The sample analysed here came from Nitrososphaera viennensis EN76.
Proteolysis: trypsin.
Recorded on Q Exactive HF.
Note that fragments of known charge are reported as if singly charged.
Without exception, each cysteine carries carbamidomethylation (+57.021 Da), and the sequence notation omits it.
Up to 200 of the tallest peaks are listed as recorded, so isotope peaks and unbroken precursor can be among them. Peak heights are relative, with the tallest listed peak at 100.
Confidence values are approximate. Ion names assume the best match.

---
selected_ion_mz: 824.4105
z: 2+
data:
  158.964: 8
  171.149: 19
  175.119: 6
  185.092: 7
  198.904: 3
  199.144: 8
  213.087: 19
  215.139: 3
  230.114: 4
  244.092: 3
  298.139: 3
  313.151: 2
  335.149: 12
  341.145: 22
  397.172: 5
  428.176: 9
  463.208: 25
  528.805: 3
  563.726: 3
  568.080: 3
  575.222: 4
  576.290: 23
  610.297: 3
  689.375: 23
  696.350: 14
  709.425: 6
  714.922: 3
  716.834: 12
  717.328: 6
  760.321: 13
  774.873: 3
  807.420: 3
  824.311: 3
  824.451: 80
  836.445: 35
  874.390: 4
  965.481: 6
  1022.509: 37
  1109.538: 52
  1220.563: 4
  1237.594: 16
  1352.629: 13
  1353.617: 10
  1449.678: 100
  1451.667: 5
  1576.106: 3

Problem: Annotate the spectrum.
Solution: 175.119 -> y1 +R, 335.149 -> y2 +C, 463.208 -> y3 +Q, 576.290 -> y4 +I, 689.375 -> y5 +L, 836.445 -> y6 +F, 965.481 -> y7 +E, 1022.509 -> y8 +G, 1109.538 -> y9 +S, 1237.594 -> y10 +Q, 1352.629 -> y11 +D, 1449.678 -> y12 +P, 774.873 -> y13^2 +V, 199.144 -> b2 +VV, 1220.563 -> y10-NH3, 610.297 -> y10-H2O^2, 716.834 -> y12-NH3^2, 171.149 -> a2, 185.092 -> int PD-CO, 213.087 -> int PD, 244.092 -> int DQ, 341.145 -> int PDQ, 428.176 -> int PDQS

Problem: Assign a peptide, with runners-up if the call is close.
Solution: VVPDQSGEFLIQCR
Certainty: 0.99
Also possible: none close

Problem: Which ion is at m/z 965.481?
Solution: The ion at m/z 965.481 is y7, corresponding to the last 7 residues (EFLIQCR), charge 1+.

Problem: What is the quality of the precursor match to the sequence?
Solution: theoretical_mz=824.4116; error=-1.3 ppm.